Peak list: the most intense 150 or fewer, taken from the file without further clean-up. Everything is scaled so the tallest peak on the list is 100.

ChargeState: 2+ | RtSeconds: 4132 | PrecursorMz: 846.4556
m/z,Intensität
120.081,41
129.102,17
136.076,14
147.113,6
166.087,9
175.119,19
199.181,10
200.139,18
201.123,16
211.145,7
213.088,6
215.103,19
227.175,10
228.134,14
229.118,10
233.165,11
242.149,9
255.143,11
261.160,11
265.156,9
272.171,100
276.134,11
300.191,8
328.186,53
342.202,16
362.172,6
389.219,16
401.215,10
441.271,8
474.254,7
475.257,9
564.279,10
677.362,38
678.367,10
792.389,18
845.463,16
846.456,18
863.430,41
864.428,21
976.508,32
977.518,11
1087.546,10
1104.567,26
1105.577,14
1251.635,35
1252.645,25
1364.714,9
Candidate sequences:
- VDILFQLADLYEPR (prob. 99%)
PTMs: none; Elemental formula: C79H122N18O23; Monoisotopic mass: 1690.8930 Da; Precursor mass error: +2.1 ppm; Bonds covered: 12 of 13; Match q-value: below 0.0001; From protein: Electrogenic aspartate/glutamate antiporter SLC25A13, mitochondrial (Slc25a13, Q9QXX4); Measured neutral mass: 1690.897 Da; Order not shown by the fragments: V1-D2
Interpreted peaks:
  175.119 y1
  272.171 y2
  401.215 y3
  564.279 y4
  677.362 y5
  792.389 y6
  863.430 y7
  976.508 y8
  1104.567 y9
  1251.635 y10
  1364.714 y11
  215.103 b2
  328.186 b3
  441.271 b4
  255.143 y2-NH3
  1087.546 y9-NH3
  300.191 a3
  846.456 precursor 2+
  199.181 internal IL-CO
  201.123 internal DI-CO
  227.175 internal IL
  229.118 internal DI
  233.165 internal LF-CO
  242.149 internal QL
  261.160 internal LF
  276.134 internal FQ
  342.202 internal DIL
  389.219 internal LFQ
  120.081 imm. F
  136.076 imm. Y
  678.367 y5 iso1
  864.428 y7 iso1
  977.518 y8 iso1
  1105.577 y9 iso1
  1252.645 y10 iso1

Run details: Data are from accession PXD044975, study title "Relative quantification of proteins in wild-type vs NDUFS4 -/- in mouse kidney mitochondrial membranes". The biological material was derived from Mus musculus. Conditions of this sample: material: kidney mitochondrial membranes; genotype: wild type; health: healthy; time: age 4-5 weeks. The digesting enzyme was trypsin. Mass spectrometer: Q Exactive HF. Fragmentation method: HCD.